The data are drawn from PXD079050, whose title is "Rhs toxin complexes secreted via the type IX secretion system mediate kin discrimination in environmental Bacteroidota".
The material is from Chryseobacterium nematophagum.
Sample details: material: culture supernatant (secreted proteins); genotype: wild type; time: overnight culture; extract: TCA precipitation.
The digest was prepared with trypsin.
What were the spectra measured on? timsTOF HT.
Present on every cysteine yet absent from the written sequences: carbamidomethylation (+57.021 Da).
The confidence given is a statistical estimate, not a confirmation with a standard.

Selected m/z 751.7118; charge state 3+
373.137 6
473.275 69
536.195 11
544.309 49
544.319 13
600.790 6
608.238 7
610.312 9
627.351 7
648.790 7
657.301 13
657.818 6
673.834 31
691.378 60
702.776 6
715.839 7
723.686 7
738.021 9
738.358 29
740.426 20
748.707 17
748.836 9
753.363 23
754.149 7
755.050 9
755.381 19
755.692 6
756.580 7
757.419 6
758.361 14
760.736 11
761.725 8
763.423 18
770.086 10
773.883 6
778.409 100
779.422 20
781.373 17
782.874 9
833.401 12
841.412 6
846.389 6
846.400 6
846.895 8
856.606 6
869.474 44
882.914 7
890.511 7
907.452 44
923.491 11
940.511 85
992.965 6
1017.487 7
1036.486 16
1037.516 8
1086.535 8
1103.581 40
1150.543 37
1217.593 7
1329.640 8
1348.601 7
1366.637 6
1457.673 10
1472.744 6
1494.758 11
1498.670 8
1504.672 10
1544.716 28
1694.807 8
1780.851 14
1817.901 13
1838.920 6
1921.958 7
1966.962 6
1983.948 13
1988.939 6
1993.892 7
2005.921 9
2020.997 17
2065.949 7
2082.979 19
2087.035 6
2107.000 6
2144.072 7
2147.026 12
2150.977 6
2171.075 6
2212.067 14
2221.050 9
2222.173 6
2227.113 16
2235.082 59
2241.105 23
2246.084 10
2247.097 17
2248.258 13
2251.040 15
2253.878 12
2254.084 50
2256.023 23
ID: GIVDKNIEAYNEESFAPQTK (99%)
Modified residues: none | Chemical formula: C99H153N25O35 | Protein match: Damage-inducible protein DinB (D1632_06835, A0A3M7LCU8) | Residues: 68-87
Assignments: y4 (473.275), y5 (544.309), y6 (691.378), y7 (778.409), y8 (907.452), y9 (1036.486), y10 (1150.543), y11++ (657.301), y17 (1983.948), y18 (2082.979), b6 (627.351), b7 (740.426), b8 (869.474), b9 (940.511), b10 (1103.581), b11 (1217.593), b12++ (673.834), b13++ (738.358), b16 (1780.851), b18 (2005.921), b19 (2107.000), y11-NH3++ (648.790), y12-H2O (1366.637), y13-NH3++ (748.836), y18-NH3 (2065.949), b6-NH3 (610.312), b9-NH3 (923.491), b10-NH3 (1086.535), b11-NH3++ (600.790), b12-NH3 (1329.640), b13-H2O (1457.673), b14-H2O (1544.716), b15-H2O++ (846.400), b15-NH3++ (846.895), b18-NH3 (1988.939), internal NEE (373.137)